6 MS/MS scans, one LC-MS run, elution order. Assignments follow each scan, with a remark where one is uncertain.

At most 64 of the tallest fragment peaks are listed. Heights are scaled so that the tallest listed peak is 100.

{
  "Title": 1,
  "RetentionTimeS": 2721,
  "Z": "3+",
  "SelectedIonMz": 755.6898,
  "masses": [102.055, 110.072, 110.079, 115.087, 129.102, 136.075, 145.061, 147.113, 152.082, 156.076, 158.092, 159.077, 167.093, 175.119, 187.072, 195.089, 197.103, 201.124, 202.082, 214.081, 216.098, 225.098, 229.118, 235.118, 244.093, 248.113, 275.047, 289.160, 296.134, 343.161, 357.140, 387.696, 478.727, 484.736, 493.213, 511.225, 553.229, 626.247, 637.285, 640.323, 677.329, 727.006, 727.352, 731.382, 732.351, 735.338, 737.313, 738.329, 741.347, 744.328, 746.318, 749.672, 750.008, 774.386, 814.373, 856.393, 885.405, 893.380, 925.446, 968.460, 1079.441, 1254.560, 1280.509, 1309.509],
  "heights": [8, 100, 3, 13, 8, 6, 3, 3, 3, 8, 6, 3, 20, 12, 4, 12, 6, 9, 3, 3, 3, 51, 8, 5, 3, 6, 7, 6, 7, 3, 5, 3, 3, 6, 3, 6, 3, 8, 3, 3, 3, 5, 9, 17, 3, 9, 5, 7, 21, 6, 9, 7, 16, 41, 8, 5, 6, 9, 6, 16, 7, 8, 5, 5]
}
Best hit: HSASQDGQ[Deamidated]DTIRGHPGSSRGGR via the M+1 peak
P(correct): 0.55
Could also be: -
Fragment assignments:
imm. H: 110.072
y1-NH3: 158.092
y1: 175.119
a2: 197.103
b2: 225.098
y3: 289.160
b3: 296.134
b5-H2O: 493.213
b5: 511.225
b6: 626.247
b14-H2O 2+: 737.313
b14 2+: 746.318
p-NH3 3+: 749.672
p-NH3 3+ isotope: 750.008
b16-H2O 2+: 814.373

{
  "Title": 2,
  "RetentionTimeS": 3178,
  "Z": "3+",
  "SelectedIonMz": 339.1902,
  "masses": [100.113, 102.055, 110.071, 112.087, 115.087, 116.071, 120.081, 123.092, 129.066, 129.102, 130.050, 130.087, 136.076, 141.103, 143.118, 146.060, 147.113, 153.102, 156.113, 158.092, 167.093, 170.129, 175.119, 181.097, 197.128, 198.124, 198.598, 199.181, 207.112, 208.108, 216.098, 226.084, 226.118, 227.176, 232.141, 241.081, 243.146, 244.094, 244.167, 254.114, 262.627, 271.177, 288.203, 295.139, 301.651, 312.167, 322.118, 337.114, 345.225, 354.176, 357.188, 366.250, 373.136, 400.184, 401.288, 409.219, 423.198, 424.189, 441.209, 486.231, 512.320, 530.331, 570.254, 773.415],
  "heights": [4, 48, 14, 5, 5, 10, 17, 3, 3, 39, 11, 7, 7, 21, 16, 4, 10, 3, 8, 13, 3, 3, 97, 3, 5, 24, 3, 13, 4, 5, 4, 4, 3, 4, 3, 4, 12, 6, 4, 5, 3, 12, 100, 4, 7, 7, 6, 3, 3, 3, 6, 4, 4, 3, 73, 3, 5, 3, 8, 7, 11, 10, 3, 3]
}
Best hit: [Carbamidomethyl]-GKNEELIR
P(correct): 0.70
Could also be: -
Fragment assignments:
imm. E: 102.055
imm. R-NH3: 112.087
y1-NH3: 158.092
y1: 175.119
int(LI-CO): 199.181
int(NE-CO): 216.098
int(NE-H2O): 226.084
b2-NH3: 226.118
int(LI): 227.176
b2: 243.146
int(NE): 244.094
y2-NH3: 271.177
y2: 288.203
b3: 357.188
int(NEE): 373.136
y3: 401.288
b4: 486.231
y4-H2O: 512.320
y4: 530.331
y6: 773.415

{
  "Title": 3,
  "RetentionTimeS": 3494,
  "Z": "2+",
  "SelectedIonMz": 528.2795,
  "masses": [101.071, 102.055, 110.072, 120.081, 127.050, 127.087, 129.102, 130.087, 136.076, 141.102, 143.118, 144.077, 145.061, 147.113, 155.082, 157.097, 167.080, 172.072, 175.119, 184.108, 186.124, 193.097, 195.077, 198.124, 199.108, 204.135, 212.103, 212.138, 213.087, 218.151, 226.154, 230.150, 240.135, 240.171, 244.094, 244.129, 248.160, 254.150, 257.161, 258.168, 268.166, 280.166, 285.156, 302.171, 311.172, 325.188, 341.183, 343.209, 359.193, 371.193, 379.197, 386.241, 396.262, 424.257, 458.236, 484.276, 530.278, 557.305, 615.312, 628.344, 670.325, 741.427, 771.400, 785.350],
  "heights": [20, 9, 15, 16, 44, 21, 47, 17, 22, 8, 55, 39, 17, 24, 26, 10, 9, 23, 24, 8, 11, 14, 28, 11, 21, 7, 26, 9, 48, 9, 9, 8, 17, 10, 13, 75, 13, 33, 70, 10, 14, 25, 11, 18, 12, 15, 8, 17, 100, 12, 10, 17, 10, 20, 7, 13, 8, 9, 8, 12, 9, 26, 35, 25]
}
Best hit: [Carbamidomethyl]-NIGVDNPAAK
P(correct): 0.75
Could also be: -
Fragment assignments:
y1-H2O: 129.102
y1-NH3: 130.087
a1: 144.077
y1: 147.113
b1: 172.072
y2: 218.151
a2: 257.161
b2: 285.156
y4: 386.241
y6: 615.312
y8: 771.400

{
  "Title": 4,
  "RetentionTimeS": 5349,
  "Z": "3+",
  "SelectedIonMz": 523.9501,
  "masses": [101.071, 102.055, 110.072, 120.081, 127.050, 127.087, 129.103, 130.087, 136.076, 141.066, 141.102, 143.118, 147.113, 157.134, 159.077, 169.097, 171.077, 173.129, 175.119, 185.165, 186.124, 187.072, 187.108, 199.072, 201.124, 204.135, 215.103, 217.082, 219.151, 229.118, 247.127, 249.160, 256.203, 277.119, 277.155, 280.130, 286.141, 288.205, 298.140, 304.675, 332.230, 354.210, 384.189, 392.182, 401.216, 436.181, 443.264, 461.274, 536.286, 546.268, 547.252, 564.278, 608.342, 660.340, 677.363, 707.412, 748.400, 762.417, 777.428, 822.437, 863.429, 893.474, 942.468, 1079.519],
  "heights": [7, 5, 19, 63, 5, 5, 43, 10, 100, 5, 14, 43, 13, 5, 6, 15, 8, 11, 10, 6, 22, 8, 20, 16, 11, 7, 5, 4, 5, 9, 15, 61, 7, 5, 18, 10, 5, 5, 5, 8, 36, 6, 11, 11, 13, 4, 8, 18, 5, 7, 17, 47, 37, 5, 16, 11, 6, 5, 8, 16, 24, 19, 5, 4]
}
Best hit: KGTNYLADVFEK[Carbamidomethyl]K
P(correct): 0.60
Could also be: KGTNYLADVFEKK[Carbamidomethyl] (0.10)
The doubt is over which residue is modified.
Fragment assignments for the first candidate:
imm. E: 102.055
imm. F: 120.081
y1-H2O: 129.103
y1-NH3: 130.087
imm. Y: 136.076
int(GT-H2O): 141.066
y1: 147.113
int(GT): 159.077
b2-NH3: 169.097
b2: 186.124
int(AD): 187.072
int(DV-CO): 187.108
int(DV): 215.103
int(YL-CO): 249.160
int(FE): 277.119
int(YL): 277.155
int(ADV): 286.141
y4 2+: 304.675
y2: 332.230
y5 2+: 354.210
b4-NH3: 384.189
b4: 401.216
int(GTNY): 436.181
y3-H2O: 443.264
y3: 461.274
a5: 536.286
b5-H2O: 546.268
b5-NH3: 547.252
b5: 564.278
y4: 608.342
b6-NH3: 660.340
b6: 677.363
y5: 707.412
b7: 748.400
y6: 822.437
b8: 863.429
y7: 893.474

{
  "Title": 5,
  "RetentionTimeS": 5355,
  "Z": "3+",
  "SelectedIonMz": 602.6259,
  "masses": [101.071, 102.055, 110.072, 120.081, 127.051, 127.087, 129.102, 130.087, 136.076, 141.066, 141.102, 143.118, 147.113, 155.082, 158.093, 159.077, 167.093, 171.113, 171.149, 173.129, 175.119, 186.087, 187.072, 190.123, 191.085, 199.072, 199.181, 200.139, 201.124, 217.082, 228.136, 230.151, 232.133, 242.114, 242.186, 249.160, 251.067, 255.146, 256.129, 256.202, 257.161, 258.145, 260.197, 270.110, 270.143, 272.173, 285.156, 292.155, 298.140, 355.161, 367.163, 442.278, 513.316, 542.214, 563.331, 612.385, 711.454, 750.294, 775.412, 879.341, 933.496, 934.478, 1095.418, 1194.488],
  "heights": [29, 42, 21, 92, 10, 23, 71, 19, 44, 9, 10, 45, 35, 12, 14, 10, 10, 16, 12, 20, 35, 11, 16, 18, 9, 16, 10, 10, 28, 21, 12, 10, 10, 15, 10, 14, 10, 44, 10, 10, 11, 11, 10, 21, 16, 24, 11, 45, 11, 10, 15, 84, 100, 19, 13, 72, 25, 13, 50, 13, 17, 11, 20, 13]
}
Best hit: GQD[Dehydrated]HC[Carbamidomethyl]GIESEVVAGIPR
P(correct): 0.80
Could also be: -
Fragment assignments:
imm. Q: 101.071
imm. E: 102.055
imm. H: 110.072
a2: 158.093
y1: 175.119
b2: 186.087
int(VAG): 228.136
y2-NH3: 255.146
y5 2+: 257.161
y2: 272.173
y4: 442.278
y5: 513.316
y6: 612.385
y7: 711.454
b7: 750.294
b8: 879.341
b10: 1095.418
b11: 1194.488

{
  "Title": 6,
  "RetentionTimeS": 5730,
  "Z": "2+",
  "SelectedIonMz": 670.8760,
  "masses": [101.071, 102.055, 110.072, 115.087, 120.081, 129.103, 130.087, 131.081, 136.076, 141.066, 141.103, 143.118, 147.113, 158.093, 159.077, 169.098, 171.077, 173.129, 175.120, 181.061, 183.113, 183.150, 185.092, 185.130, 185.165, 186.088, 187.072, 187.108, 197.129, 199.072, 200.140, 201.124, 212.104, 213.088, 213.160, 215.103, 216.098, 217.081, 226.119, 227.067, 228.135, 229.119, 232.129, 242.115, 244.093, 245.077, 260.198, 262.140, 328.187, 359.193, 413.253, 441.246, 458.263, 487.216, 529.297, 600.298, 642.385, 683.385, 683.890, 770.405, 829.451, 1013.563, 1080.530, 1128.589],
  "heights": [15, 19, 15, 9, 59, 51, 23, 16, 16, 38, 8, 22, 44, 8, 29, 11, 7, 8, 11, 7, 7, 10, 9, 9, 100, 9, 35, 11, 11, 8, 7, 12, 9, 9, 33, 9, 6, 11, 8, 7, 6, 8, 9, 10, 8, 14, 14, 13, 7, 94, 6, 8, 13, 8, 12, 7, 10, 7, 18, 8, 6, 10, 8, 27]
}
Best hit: VLDSGNLIAVPDK
P(correct): 0.99
Could also be: -
Mass error: +2.0 ppm
Cleavages seen: 8 of 12
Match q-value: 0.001
From protein: Interleukin-37 (IL37, Q9NZH6)
Organism: Homo sapiens
Specificity: one end was not made by the enzyme
Order not fixed by the main ion series: V1-L2, S4-L7
Fragment assignments:
y1-H2O: 129.103
y1-NH3: 130.087
y1: 147.113
a2: 185.165
b2: 213.160
y2: 262.140
b3: 328.187
y3: 359.193
y4: 458.263
y5: 529.297
y6: 642.385
y10: 1013.563
y11: 1128.589

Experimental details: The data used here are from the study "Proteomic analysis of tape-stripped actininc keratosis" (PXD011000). The sample analysed here came from Homo sapiens. Experimental condition: material: skin stratum corneum (tape strip); clinical group: actinic keratosis lesion. The proteins were cleaved with trypsin. The instrument was Q Exactive, and the fragmentation method was HCD.